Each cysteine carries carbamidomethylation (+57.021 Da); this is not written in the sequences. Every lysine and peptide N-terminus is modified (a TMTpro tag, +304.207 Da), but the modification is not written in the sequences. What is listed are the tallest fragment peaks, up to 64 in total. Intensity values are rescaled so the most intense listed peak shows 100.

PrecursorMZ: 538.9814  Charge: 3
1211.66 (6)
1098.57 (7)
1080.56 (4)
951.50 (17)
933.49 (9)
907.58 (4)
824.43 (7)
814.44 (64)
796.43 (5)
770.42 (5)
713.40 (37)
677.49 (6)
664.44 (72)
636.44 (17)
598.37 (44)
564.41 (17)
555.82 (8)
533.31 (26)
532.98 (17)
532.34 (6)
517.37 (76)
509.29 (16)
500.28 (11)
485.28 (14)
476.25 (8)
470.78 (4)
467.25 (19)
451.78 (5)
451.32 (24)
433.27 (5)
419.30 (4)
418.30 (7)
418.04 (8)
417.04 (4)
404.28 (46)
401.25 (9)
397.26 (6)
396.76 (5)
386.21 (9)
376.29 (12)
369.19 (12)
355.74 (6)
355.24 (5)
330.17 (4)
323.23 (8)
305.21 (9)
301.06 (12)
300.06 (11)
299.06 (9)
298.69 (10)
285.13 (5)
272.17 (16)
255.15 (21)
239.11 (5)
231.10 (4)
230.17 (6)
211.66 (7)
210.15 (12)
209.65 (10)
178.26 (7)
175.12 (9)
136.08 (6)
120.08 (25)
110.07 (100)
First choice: VLFHTDLVNPR 99%
PTMs: only the fixed ones; Elemental formula: C68[13C]7H120N18[15N]2O19; Calculated mass: 1613.9214 Da; Order not fixed by the main ion series: none
Matched peaks:
y1 +R 175.12
y2 +P 272.17
y3 +N 386.21
y4 +V 485.28
y5 +L 598.37
y6 +D 713.40
y7 +T 814.44
y8 +H 951.50
y8++ 476.25
y9 +F 1098.57
y10 +L 1211.66
b1 +V 404.28
b2 +L 517.37
b3 +F 664.44
b4++ +H 401.25
b5++ +T 451.78
b6++ +D 509.29
y2-NH3 255.15
y3-NH3 369.19
y7-H2O 796.43
y8-H2O 933.49
y8-H2O++ 467.25
y9-H2O 1080.56
b6-H2O++ 500.28
a1 376.29
a3 636.44
p-H2O+++ 532.98
internal HT 239.11
internal FH 285.13
internal TDL 330.17
immonium H 110.07
immonium F 120.08
tag ion 305.21
p-H2O+++ iso1 533.31

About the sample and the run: Species sampled: Mus musculus. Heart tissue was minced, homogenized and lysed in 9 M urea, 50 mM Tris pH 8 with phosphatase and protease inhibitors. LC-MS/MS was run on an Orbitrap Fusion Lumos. Experimental condition: material: heart. Proteolysis: trypsin. Which instrument and fragmentation? Orbitrap Fusion Lumos and HCD.